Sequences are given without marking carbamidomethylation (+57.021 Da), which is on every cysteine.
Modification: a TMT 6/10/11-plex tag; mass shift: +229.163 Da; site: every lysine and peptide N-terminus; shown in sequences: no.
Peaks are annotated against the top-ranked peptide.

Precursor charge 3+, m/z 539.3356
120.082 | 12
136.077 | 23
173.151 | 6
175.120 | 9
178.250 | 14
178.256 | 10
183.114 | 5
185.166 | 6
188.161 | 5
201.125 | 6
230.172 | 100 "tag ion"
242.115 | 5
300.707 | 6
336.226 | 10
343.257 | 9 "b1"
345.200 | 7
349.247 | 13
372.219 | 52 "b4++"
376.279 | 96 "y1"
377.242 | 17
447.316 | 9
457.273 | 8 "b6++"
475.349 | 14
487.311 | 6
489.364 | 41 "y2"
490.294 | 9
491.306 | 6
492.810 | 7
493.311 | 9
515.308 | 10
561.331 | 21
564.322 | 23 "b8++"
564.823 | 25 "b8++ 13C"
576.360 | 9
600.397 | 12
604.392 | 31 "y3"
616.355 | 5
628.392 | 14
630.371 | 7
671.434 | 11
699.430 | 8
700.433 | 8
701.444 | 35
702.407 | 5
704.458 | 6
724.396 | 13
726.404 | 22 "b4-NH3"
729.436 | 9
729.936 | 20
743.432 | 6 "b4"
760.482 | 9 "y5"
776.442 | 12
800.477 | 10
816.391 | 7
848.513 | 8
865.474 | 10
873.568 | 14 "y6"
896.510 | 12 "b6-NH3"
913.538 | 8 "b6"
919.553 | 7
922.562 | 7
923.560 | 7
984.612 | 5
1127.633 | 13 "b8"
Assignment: IREDLGVDLK
Reliability: firm, 99%
Modified residues: only the fixed ones
Theoretical neutral mass: 1614.9711 Da
Precursor mass error: +8.6 ppm
Bond coverage: 7 of 9
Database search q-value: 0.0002
Protein's organism: Desulfitobacterium hafniense
Observed mass: 1614.985 Da

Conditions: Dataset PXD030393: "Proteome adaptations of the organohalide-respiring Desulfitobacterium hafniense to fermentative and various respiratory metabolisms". organism=Desulfitobacterium hafniense DCB-2. Sample conditions: strain: DCB-2; material: cells; extract: OFF-Gel peptide fraction; fraction: 02. The sample was digested using trypsin. Precursors were fragmented using HCD; instrument: Orbitrap Fusion Lumos.